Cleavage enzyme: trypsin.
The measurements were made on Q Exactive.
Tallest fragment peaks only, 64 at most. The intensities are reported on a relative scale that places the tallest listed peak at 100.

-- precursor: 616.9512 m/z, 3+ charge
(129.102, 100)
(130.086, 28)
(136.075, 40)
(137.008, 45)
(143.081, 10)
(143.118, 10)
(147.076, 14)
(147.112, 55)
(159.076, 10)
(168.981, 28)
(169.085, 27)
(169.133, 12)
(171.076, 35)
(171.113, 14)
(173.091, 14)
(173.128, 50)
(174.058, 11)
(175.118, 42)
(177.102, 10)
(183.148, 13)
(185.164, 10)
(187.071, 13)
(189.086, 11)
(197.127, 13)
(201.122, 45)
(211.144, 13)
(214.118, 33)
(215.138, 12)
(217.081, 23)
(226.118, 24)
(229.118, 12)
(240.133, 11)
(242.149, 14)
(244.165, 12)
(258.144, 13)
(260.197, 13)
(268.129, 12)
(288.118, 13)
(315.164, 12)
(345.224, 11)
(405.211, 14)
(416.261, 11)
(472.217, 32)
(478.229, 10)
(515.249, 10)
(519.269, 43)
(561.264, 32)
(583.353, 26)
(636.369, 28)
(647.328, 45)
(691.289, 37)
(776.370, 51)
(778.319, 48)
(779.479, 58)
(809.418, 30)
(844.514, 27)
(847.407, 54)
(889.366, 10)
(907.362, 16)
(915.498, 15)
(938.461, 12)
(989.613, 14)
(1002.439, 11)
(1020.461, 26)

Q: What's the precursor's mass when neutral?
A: The neutral mass is 1847.832 Da, from (m/z − 1.00728) × 3.

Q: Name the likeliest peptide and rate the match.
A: TDPSDSQTGLAEQCAGIR
Match confidence: 99%

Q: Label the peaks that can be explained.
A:
- y1, 175.118
- a2, 189.086
- b2, 217.081
- internal-GLA, 242.149
- y3, 345.224
- y4, 416.261
- y5, 519.269
- y6, 647.328
- y7, 776.370
- y8, 847.407
- b10, 1002.439

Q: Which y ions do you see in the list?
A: y1, y3, y4, y5, y6, y7 and y8.

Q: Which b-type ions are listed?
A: b2 and b10.